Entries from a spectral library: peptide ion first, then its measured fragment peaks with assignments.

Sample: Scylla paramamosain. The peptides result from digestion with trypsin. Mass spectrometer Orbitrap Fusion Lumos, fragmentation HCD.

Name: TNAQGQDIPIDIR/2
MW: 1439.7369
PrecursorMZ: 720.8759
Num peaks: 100
101.071 4 Imm-Q
110.071 36
113.035 2
115.087 2
116.071 2
120.081 8
127.087 14
129.066 7
129.102 8
136.076 12
141.066 3
156.077 2
156.113 2
158.092 8 y1-NH3+
159.076 2
167.093 3
169.061 2
171.076 5
172.072 2
173.129 3
175.119 32 y1+
178.134 3
178.305 14
181.061 3
182.081 2
183.077 3
183.113 2
183.149 5 internal IP-CO
186.087 5 internal NA
188.103 3 a2+
198.087 4 b2-H2O+
199.071 5 b2-NH3+
200.103 5 internal AQ
201.123 14 internal DI-CO
211.144 3 internal IP
216.098 31 b2+
223.155 9
224.103 2
225.098 4
229.118 6 internal DI
239.114 5
240.171 5
242.113 5
251.150 7
252.098 3
252.109 4
253.093 2
254.150 2
257.124 2 internal AQG
269.125 4 b3-H2O+
270.108 4 b3-NH3+
271.176 7 y2-NH3+
274.188 3
284.088 2
287.135 16 b3+
288.203 100 y2+
297.119 7
301.114 6 internal GQD
304.162 4
314.146 2 internal NAQ
326.171 13 internal DIP
334.188 2
346.224 3
352.198 3
367.136 4
386.203 5 y3-NH3+
398.166 3 b4-NH3+
403.230 5 y3+
411.163 3
411.260 3
412.146 5
439.254 4 internal DIPI
446.271 2
465.172 2
512.282 4
543.252 5
581.267 4
596.340 8 y5-NH3+
597.239 2
613.366 40 y5+
628.377 9
656.335 4
698.291 2
726.450 29 y6+
728.336 2
743.403 5
811.372 3
829.383 2
841.477 9 y7+
880.462 4
948.482 3
969.535 4 y8+
1016.518 2
1026.557 24 y9+
1137.590 4 y10-NH3+
1154.615 3 y10+
1189.608 2
1190.610 7
1225.656 4 y11+
1303.694 3
Probability correct: 99%